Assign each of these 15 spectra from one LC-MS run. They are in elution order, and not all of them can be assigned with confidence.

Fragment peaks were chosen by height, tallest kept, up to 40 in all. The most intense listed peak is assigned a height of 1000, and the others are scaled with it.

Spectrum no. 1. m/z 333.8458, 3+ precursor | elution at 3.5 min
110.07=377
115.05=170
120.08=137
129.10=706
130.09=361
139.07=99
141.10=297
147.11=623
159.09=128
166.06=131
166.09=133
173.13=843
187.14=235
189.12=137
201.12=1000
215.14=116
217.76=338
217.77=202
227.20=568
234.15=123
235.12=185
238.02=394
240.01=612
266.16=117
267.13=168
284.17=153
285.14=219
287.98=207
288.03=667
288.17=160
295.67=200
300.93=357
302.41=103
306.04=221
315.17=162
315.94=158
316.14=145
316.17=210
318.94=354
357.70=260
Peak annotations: 201.12 = a2, 129.10 = y1-H2O, 147.11 = y1, 110.07 = imm H, 130.09 = y1-NH3, 315.17 = b5(2+), 234.15 = y2
Possible peptides:
1. DLK[+114.0429]TGHSK (high)
Precursor mass error: +1.1 ppm
Order not fixed by the main ion series: D1-G5

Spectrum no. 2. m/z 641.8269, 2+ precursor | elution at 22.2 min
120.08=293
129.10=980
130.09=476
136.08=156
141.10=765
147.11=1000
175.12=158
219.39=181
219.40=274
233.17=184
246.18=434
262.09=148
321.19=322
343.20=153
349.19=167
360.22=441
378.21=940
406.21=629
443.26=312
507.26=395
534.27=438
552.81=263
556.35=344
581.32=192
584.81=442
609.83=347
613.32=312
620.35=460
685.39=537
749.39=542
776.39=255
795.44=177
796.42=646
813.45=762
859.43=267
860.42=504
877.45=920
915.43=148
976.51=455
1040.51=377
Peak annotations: 147.11 = y1, 129.10 = y1-H2O, 378.21 = a2, 877.45 = y7, 813.45 = y7-CH4SO, 406.21 = b2, 749.39 = y6, 685.39 = y6-CH4SO, 860.42 = y7-NH3, 130.09 = y1-NH3, 620.35 = y5, 976.51 = y8-CH4SO, 360.22 = y3, 534.27 = b3, 246.18 = y2, 507.26 = y4, 1040.51 = y8, 609.83 = prec-CH4SO(2+), 556.35 = y5-CH4SO, 443.26 = y4-CH4SO, 859.43 = y7-H2O, 776.39 = b5, 136.08 = imm Y, 343.20 = y3-NH3, 262.09 = int M[+15.9949]N
Possible peptides:
1. K[+114.0429]YQELM[+15.9949]NVK (very high)
Precursor mass error: +0.4 ppm
Order not fixed by the main ion series: none

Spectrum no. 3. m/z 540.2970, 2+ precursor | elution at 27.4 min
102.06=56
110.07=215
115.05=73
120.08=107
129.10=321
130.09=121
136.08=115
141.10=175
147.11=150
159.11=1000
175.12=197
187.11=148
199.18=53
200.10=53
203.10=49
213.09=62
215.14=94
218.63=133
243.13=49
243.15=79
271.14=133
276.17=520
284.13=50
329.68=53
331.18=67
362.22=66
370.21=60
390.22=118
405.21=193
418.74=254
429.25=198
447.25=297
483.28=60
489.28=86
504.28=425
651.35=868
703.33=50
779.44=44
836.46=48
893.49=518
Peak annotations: 159.11 = a2, 651.35 = y5, 276.17 = y2, 893.49 = y6, 504.28 = y4, 447.25 = y6(2+), 429.25 = b3, 175.12 = y1, 405.21 = y3, 187.11 = b2, 120.08 = imm F, 489.28 = int VK[+114.0429]F, 102.06 = imm E
Possible peptides:
1. SVK[+114.0429]FVETR (very high)
Precursor mass error: +2.2 ppm
Order not fixed by the main ion series: S1-V2

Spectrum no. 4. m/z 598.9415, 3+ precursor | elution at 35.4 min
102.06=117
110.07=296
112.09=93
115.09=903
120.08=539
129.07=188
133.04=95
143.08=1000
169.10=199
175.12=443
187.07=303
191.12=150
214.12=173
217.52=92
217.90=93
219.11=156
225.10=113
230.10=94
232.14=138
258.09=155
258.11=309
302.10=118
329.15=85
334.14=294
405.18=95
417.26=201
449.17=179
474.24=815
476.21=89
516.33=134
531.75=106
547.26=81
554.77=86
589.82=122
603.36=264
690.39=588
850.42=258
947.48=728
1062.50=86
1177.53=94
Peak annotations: 143.08 = b2, 115.09 = a2, 474.24 = y7(2+), 947.48 = y7, 690.39 = y5, 120.08 = imm F, 175.12 = y1, 258.11 = int AGE, 187.07 = int GE, 334.14 = int GEF, 603.36 = y4, 850.42 = y6, 417.26 = y2, 129.07 = int AG, 449.17 = int FADD, 214.12 = b3, 219.11 = int FA, 258.09 = int PC[+57.0215], 191.12 = int FA-CO, 516.33 = y3, 302.10 = int ADD, 102.06 = imm E, 531.75 = y8(2+), 405.18 = int AGEF, 133.04 = imm C(cam), 230.10 = int PC[+57.0215]-CO, 1177.53 = y9, 112.09 = imm R-NH3, 1062.50 = y8, 329.15 = int AAGE, 547.26 = b6
Possible peptides:
1. AAAGEFADDPC[+57.0215]SSVK[+114.0429]R (very high)
Precursor mass error: +1.3 ppm
Order not fixed by the main ion series: G4-F6

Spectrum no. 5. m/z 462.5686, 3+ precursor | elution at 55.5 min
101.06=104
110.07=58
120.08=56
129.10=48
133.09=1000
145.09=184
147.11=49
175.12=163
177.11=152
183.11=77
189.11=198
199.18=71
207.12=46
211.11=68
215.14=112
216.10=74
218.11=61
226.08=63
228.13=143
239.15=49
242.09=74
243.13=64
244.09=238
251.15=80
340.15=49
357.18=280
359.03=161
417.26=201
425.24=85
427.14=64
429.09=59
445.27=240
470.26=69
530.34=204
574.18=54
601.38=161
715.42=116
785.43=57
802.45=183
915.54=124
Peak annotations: 427.14 = b3, 110.07 = imm H, 574.18 = b4, 147.11 = y1, 129.10 = y1-H2O
Possible peptides:
1. HEC[+57.0215]M[+15.9949]APLTALVK (high)
Precursor mass error: -0.2 ppm
Order not fixed by the main ion series: H1-C3, A5-V11

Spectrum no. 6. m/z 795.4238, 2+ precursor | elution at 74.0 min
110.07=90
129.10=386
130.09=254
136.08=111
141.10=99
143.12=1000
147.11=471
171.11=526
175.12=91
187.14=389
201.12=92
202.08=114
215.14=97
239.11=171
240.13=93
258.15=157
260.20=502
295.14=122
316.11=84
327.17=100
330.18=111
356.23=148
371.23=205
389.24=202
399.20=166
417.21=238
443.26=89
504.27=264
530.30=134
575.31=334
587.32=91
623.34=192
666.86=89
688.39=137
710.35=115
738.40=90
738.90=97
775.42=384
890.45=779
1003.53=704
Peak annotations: 143.12 = a2, 890.45 = y8, 1003.53 = y9, 171.11 = b2, 260.20 = y2, 147.11 = y1, 129.10 = y1-H2O, 775.42 = y7, 575.31 = y5, 504.27 = y4, 130.09 = y1-NH3, 417.21 = int SSK[+114.0429], 371.23 = y3-H2O, 389.24 = y3, 623.34 = y10(2+), 399.20 = int SSK[+114.0429]-H2O, 258.15 = b3, 356.23 = int K[+114.0429]L, 688.39 = y6, 530.30 = int ISSK[+114.0429], 330.18 = int SK[+114.0429], 327.17 = b4-H2O, 240.13 = b3-H2O, 201.12 = int IS, 587.32 = b5, 443.26 = int SK[+114.0429]L, 666.86 = y11(2+), 316.11 = int ADE
Possible peptides:
1. GISSK[+114.0429]LDSLADELK (very high)
Precursor mass error: +1.4 ppm
Order not fixed by the main ion series: G1-I2

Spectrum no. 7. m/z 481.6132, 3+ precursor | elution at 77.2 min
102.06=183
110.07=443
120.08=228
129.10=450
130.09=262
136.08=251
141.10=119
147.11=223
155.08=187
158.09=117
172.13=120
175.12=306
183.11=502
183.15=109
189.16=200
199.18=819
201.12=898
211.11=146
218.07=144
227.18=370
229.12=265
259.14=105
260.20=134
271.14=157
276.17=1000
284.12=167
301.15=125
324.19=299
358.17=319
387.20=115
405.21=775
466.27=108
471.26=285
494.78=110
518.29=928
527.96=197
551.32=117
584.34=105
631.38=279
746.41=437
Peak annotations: 276.17 = y2, 518.29 = y4, 201.12 = a2, 199.18 = int LL-CO, 405.21 = y3, 746.41 = y6, 227.18 = int LL, 358.17 = int K[+114.0429]D, 175.12 = y1, 324.19 = b3-H2O, 471.26 = int LK[+114.0429]D, 631.38 = y5, 229.12 = b2, 102.06 = a1, 211.11 = b2-H2O, 551.32 = y8(2+), 158.09 = y1-NH3, 387.20 = y3-H2O, 494.78 = y7(2+), 584.34 = int LLK[+114.0429]D, 259.14 = y2-NH3
Possible peptides:
1. EVLLK[+114.0429]DLLETR (very high)
Precursor mass error: +2.6 ppm
Order not fixed by the main ion series: E1-V2

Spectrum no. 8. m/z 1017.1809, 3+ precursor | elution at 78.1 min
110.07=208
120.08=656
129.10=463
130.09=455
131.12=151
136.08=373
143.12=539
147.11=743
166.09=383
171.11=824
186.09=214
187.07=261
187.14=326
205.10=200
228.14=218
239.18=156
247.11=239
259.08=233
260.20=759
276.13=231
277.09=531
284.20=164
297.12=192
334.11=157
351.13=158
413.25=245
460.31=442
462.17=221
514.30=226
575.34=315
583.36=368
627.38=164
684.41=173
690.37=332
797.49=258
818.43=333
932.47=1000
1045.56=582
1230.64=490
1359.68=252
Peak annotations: 932.47 = y8, 171.11 = b2, 260.20 = y2, 147.11 = y1, 120.08 = imm F, 1045.56 = y9, 143.12 = a2, 277.09 = int M[+15.9949]E, 1230.64 = y11, 129.10 = y1-H2O, 130.09 = y1-NH3, 460.31 = y4, 583.36 = b5, 818.43 = y7, 690.37 = y6, 187.14 = y3(2+), 575.34 = y5, 187.07 = int GE, 797.49 = b7, 1359.68 = y12, 413.25 = int LGK[+114.0429], 247.11 = int VM[+15.9949], 259.08 = int M[+15.9949]E-H2O, 276.13 = int FGA, 514.30 = int LGK[+114.0429]T, 462.17 = int M[+15.9949]EGQ, 228.14 = int LN, 186.09 = int GQ, 205.10 = int FG, 684.41 = b6, 284.20 = b3, 334.11 = int M[+15.9949]EG
Possible peptides:
1. VALGK[+114.0429]TLGEGEFGAVM[+15.9949]EGQLNQDDSILK (very high)
Precursor mass error: +4.4 ppm
Order not fixed by the main ion series: V1-A2, G4-K5, G8-M16, G18-Q19

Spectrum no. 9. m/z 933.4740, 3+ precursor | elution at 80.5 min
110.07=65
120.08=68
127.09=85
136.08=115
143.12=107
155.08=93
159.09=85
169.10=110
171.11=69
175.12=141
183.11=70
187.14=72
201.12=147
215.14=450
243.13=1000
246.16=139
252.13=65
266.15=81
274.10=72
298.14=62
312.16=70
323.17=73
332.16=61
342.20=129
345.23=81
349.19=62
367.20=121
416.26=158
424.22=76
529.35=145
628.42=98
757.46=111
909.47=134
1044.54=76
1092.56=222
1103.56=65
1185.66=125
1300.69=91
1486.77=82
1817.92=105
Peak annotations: 243.13 = b2, 215.14 = a2, 1092.56 = y19(2+), 416.26 = y4, 201.12 = int VT, 529.35 = y5, 175.12 = y1, 246.16 = y2, 909.47 = y15(2+), 342.20 = b3, 1185.66 = y10, 367.20 = int PPAT, 136.08 = imm Y, 757.46 = y7, 169.10 = int PA, 143.12 = int AV-CO, 1817.92 = y15, 628.42 = y6, 155.08 = int GP, 1300.69 = y11, 159.09 = imm W, 127.09 = int GP-CO, 1486.77 = y12, 266.15 = int PPA, 345.23 = y3, 323.17 = int GPPA, 274.10 = int TDG, 183.11 = int VT-H2O, 171.11 = int AV, 252.13 = int GPP, 332.16 = int PAY
Possible peptides:
1. LEVTDGPPATPAYWDGEK[+114.0429]EVLAVAR (very high)
Precursor mass error: +2.8 ppm
Order not fixed by the main ion series: L1-E2, T4-G6, P7-T10, P11-Y13, G16-K18

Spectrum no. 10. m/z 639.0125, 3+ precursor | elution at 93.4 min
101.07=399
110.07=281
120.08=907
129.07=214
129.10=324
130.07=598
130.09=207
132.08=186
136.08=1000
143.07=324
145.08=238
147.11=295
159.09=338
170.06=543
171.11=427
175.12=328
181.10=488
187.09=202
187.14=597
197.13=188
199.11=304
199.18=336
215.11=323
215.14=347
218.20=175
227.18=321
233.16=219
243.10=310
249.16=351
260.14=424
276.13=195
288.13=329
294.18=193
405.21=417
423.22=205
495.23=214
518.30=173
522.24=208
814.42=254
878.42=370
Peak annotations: 120.08 = imm F, 405.21 = b4-H2O, 101.07 = imm Q, 878.42 = y7, 175.12 = y1, 814.42 = y7-CH4SO, 495.23 = y8-NH3(2+), 522.24 = y4, 423.22 = b4, 294.18 = a3, 197.13 = a2, 518.30 = b5-H2O
Possible peptides:
1. [-17.0265]-QLPTLILFQGGK[+114.0429]EAM[+15.9949]R (high)
Precursor mass error: +6.4 ppm
Order not fixed by the main ion series: Q1-T4, L5-Q9, G10-K12, E13-M15

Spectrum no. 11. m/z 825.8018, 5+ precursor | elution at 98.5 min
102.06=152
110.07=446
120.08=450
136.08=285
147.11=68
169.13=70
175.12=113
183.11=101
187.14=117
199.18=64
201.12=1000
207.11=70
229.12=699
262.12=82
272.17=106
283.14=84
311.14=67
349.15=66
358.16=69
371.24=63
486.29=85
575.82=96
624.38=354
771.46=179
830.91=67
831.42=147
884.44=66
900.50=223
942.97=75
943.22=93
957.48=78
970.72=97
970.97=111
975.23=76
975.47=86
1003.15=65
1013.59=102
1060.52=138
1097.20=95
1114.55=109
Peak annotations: 201.12 = a2, 229.12 = b2, 120.08 = imm F, 110.07 = imm H, 624.38 = y6, 136.08 = imm Y, 900.50 = y8, 771.46 = y7, 102.06 = imm E, 175.12 = y1, 1114.55 = y18(2+), 272.17 = y2, 1013.59 = y9, 575.82 = y10(2+), 262.12 = int FN, 957.48 = y16(2+), 358.16 = b3, 349.15 = int SFN, 371.24 = y3
Possible peptides:
1. VEESFNLQATHDLLYHWQDLEQYDHLEFPGVVPR (high)
Precursor mass error: +0.5 ppm
Order not fixed by the main ion series: V1-E2, S4-H16, W17-Q18, D19-D24, P29-V31

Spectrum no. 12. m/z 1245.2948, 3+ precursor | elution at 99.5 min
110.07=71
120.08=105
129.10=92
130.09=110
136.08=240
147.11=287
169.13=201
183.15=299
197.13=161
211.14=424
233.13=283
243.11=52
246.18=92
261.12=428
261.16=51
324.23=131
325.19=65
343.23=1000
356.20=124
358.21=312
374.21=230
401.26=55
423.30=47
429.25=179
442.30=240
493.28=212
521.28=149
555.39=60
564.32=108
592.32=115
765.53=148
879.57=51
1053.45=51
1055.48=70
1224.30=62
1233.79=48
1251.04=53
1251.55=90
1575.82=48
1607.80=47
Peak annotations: 343.23 = y3, 261.12 = b2, 211.14 = int PL, 358.21 = int PLF, 183.15 = int PL-CO, 147.11 = y1, 233.13 = a2, 136.08 = imm Y, 442.30 = y4, 374.21 = b3, 493.28 = a4, 169.13 = int VP-CO, 429.25 = int PLFA, 197.13 = int VP, 521.28 = b4, 765.53 = y7, 324.23 = int PLL, 356.20 = b3-H2O, 592.32 = b5, 130.09 = y1-NH3, 564.32 = a5, 120.08 = imm F, 246.18 = y2, 129.10 = y1-H2O, 1251.55 = b23(2+) M+1, 110.07 = imm H, 325.19 = int NPL, 555.39 = y5, 1251.04 = b23(2+), 243.11 = int QN, 1053.45 = b10, 879.57 = y8, 261.16 = int LF, 1233.79 = y11, 423.30 = int PLLV
Possible peptides:
1. YPLFASGSDDGSVIVC[+57.0215]HGM[+15.9949]VYNDLLQNPLLVPVK (high)
Precursor mass error: +2.5 ppm
Order not fixed by the main ion series: Y1-P2, S6-D10, G11-D23, L24-Q26, P28-L29

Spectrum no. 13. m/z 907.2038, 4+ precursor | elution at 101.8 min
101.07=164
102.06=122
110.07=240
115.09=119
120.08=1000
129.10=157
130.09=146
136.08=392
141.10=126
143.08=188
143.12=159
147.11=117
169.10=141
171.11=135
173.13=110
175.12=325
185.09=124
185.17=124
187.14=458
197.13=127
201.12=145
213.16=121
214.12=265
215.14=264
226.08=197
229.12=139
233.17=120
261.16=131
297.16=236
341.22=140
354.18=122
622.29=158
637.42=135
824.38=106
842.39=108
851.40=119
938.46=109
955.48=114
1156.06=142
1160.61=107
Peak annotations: 120.08 = imm F, 136.08 = imm Y, 297.16 = int PAQ, 226.08 = b2-H2O, 101.07 = imm Q, 622.29 = y5, 129.10 = y1-H2O, 130.09 = y1-NH3, 341.22 = int LQV, 102.06 = a1, 147.11 = y1, 955.48 = b9, 938.46 = b9-NH3, 842.39 = b8, 824.38 = b8-H2O
Possible peptides:
1. ENDPSSVLLFLTPAQYALM[+15.9949]EK[+114.0429]DALQVAQEM[+15.9949]K (low)

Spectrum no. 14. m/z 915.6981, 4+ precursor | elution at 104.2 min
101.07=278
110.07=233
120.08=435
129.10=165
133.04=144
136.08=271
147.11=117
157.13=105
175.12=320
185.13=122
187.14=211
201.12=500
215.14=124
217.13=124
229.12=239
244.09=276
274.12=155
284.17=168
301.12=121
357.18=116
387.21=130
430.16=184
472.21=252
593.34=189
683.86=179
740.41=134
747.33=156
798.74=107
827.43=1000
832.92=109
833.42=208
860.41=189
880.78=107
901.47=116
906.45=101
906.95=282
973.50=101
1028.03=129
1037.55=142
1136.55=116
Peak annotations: 827.43 = y14(2+), 120.08 = imm F, 101.07 = imm Q, 136.08 = imm Y, 110.07 = imm H, 430.16 = b4, 284.17 = y2, 129.10 = y1-H2O, 133.04 = imm C(cam), 387.21 = int LC[+57.0215]L, 301.12 = b3, 147.11 = y1
Possible peptides:
1. DGQEIELEC[+57.0215]GTQLC[+57.0215]LLFPPDESIDLYQVIHK (low)

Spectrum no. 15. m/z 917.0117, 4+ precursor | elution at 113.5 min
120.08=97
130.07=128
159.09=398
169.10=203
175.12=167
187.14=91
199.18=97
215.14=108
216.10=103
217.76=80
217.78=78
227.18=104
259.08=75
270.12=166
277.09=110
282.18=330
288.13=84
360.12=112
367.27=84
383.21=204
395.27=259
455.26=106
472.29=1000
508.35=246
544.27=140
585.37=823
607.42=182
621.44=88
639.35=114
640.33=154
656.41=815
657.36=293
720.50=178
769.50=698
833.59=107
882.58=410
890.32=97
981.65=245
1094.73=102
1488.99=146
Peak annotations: 472.29 = y4, 585.37 = y5, 656.41 = y6, 769.50 = y7, 882.58 = y8, 159.09 = imm W, 282.18 = int LPA, 657.36 = b6, 395.27 = int ILPA, 508.35 = int PAIIL, 981.65 = y9, 169.10 = int PA, 607.42 = int PAIILV, 175.12 = y1, 270.12 = int WT-H2O, 640.33 = b6-NH3, 1488.99 = y14, 544.27 = b5, 639.35 = b6-H2O, 277.09 = int EM[+15.9949], 215.14 = b2, 455.26 = y4-NH3, 227.18 = int IL, 216.10 = int TN, 1094.73 = y10, 199.18 = int IL-CO, 187.14 = a2, 288.13 = int WT, 259.08 = int EM[+15.9949]-H2O
Possible peptides:
1. LTNTNISDAQEM[+15.9949]ETVWTILPAIILVLIALPSLR (high)
Precursor mass error: +0.4 ppm
Order not fixed by the main ion series: L1-T2, N3-N5, S7-L19, P20-I23, P30-L32

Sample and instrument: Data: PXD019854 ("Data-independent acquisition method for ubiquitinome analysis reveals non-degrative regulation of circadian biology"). Sample origin: Homo sapiens. Protease: trypsin. Setup: Q Exactive, HCD.